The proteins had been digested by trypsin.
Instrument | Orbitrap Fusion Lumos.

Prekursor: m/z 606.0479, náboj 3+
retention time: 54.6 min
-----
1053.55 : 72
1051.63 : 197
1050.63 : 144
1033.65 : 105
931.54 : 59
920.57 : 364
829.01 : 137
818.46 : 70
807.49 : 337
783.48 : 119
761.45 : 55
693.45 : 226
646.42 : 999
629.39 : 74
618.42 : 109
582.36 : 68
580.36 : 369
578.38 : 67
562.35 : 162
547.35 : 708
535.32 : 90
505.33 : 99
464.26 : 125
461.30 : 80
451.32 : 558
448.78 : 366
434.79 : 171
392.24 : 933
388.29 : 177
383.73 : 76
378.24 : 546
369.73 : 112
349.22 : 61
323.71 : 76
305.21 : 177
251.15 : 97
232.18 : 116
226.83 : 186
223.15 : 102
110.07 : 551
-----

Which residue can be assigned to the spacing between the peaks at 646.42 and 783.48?
Gap of 137.06 observed, consistent with residue mass 137.06 for histidine (H).

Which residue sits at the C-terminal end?
It is lysine (K).

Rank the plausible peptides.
{"NK(+304.21)VHIINLEK(+304.21)": "99%"}

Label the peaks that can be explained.
451.32  y_1
580.36  y_2
693.45  y_3
807.49  y_4
920.57  y_5
1033.65  y_6
547.35  b_2
646.42  b_3
323.71  b_3^2+
783.48  b_4
392.24  b_4^2+
448.78  b_5^2+
505.33  b_6^2+
562.35  b_7^2+
629.39  b_3-NH3
383.73  b_4-NH3^2+
618.42  a_3
223.15  int. HI-CO
251.15  int. HI
110.07  Imm-H
305.21  tag ion

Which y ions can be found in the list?
y1, y2, y3, y4, y5 and y6.

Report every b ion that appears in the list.
b2, b3, b4, b5, b6 and b7.